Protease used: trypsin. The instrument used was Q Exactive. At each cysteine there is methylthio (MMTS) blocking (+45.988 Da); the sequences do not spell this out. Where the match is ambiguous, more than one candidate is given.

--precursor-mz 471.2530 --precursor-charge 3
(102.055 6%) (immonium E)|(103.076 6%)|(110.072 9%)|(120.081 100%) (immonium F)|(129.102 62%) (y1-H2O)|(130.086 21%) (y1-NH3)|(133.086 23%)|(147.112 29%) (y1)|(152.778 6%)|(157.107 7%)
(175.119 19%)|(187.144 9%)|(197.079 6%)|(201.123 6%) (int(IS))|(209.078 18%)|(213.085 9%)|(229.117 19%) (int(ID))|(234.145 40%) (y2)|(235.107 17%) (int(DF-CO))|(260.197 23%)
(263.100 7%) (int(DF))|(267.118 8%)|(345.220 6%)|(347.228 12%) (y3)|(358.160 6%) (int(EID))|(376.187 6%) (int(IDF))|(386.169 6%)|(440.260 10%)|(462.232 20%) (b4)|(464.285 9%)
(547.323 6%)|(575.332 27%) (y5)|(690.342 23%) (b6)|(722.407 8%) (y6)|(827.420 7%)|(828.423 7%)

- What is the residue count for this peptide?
  12 residues long.

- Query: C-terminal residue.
  Lysine, symbol K.

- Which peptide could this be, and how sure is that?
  {"KFGEIDFDIISK": 0.99}